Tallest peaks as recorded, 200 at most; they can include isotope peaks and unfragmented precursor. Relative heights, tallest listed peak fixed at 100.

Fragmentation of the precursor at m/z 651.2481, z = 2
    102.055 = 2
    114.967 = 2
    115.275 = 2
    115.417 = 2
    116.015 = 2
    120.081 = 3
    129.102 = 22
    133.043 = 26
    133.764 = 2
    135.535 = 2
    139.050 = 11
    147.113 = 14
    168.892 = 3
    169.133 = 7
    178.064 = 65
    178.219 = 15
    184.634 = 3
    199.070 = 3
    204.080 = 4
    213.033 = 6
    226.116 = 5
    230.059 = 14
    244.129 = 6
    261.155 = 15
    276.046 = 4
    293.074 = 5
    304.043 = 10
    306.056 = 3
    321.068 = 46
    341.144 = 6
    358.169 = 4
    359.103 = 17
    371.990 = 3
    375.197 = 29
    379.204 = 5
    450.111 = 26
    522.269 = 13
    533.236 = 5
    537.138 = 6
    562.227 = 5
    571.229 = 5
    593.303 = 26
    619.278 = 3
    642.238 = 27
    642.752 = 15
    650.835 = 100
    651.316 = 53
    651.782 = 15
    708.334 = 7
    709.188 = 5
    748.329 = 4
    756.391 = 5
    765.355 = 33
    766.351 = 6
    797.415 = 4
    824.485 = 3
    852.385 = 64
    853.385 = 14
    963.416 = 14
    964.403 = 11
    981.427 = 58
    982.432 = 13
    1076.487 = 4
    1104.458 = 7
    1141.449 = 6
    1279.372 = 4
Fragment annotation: 147.113: y1 +K, 261.155: y2 +N, 375.197: y3 +N, 522.269: y4 +F, 593.303: y5 +A, 708.334: y6 +D, 765.355: y7 +G, 852.385: y8 +S, 981.427: y9 +E, 1141.449: y10 +C(+57.02), 571.229: y10++, 321.068: b2 +C(+57.02)C(+57.02), 450.111: b3 +E, 537.138: b4 +S, 709.188: b6 +GD, 129.102: y1-H2O, 244.129: y2-NH3, 358.169: y3-NH3, 748.329: y7-NH3, 963.416: y9-H2O, 964.403: y9-NH3, 562.227: y10-H2O++, 133.043: a1, 293.074: a2, 642.238: precursor-H2O++, 102.055: immonium E, 120.081: immonium F, 766.351: y7 13C, 853.385: y8 13C, 982.432: y9 13C
Likeliest peptide: C(+57.02)C(+57.02)ESGDAFNNK (near certain)
Chemical formula: C50H76N16O21S2
Precursor mass error: +0.3 ppm
Share of listed intensity explained: 55%
Bond coverage: 10 of 10
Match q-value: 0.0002

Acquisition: Conditions of this sample: run type: standard; material: synthetic tryptic peptide pool. The measurements used Orbitrap Fusion ETD as the mass spectrometer and HCD for fragmentation. Origin: chemical peptide synthesis.